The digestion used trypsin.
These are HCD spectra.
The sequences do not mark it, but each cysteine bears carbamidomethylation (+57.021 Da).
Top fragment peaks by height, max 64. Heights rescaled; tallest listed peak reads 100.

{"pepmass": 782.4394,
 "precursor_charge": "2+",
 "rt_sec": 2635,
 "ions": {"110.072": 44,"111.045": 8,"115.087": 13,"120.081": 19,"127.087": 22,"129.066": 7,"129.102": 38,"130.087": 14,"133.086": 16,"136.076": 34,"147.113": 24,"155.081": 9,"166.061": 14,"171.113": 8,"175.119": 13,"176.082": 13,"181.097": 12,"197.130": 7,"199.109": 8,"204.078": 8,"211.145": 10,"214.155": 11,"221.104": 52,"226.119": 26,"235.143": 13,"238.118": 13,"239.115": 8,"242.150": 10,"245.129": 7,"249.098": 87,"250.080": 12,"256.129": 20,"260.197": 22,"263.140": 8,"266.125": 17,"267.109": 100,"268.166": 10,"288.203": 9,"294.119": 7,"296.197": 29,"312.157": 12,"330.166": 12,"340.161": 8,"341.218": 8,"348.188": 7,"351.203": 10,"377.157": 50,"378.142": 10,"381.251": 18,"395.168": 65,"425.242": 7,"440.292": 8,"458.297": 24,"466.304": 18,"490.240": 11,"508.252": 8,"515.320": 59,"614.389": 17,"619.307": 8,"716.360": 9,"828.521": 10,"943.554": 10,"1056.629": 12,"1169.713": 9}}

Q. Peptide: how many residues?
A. The peptide has 14 residues.

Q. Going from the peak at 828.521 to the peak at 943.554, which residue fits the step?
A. The observed gap, 115.033, agrees with the residue mass of aspartate (D), 115.027.

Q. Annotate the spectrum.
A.
147.113: y1
260.197: y2
458.297: y4
515.320: y5
614.389: y6
828.521: y8
943.554: y9
1056.629: y10
1169.713: y11
267.109: b2
395.168: b3
508.252: b4
129.102: y1-H2O
130.087: y1-NH3
440.292: y4-H2O
249.098: b2-H2O
377.157: b3-H2O
378.142: b3-NH3
490.240: b4-H2O
239.115: a2
127.087: int. GP-CO
155.081: int. GP
171.113: int. PT-CO
181.097: int. PT-H2O
199.109: int. PT
214.155: int. QI-CO
238.118: int. GPT-H2O
242.150: int. QI
256.129: int. GPT
266.125: int. HQ
312.157: int. IDT-H2O
330.166: int. IDT
110.072: Imm-H

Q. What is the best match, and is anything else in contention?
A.
- EHQIIDTLVGPTLK (confident, 99%)

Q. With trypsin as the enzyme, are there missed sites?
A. No missed cleavages.

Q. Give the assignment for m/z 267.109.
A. m/z 267.109 is assigned as b2, that is, the first 2 residues (EH), charge 1+.

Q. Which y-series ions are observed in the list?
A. y1, y2, y4, y5, y6, y8, y9, y10 and y11.